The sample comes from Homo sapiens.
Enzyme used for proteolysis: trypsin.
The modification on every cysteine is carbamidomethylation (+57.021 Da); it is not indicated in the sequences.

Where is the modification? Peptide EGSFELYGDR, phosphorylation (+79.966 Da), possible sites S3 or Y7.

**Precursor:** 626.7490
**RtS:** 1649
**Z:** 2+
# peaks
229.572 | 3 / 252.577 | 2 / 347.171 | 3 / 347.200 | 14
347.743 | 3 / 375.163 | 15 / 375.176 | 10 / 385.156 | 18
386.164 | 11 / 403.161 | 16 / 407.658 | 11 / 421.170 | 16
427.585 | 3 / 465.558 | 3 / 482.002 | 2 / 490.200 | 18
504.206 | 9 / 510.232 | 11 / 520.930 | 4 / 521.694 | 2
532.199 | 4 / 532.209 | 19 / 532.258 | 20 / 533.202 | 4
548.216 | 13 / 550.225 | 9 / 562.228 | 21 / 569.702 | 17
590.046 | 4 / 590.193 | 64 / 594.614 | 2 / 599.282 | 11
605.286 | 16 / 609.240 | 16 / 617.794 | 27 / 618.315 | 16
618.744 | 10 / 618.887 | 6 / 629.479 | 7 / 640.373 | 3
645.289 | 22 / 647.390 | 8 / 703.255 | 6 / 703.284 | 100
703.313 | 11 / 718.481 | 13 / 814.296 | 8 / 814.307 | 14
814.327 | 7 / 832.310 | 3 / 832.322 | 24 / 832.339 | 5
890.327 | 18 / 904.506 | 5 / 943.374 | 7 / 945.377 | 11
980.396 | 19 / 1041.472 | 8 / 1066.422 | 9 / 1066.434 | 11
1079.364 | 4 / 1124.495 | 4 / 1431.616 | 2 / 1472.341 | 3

It sits on Y7: EGSFELY[Phospho]GDR. Modification at Y7 explains y4 at 590.193, y5 at 703.284 and y6 at 832.322; modification at S3 does not.

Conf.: firm
Fragment assignments:
mz,ion
347.171,y3
403.161,b4-H2O
407.658,y6-H2O 2+
421.170,b4
490.200,y7 2+
532.199,b5-H2O
550.225,b5
562.228,y9 2+
590.193,y4
645.289,b6-H2O
703.284,y5
814.307,y6-H2O
832.322,y6
1066.422,y8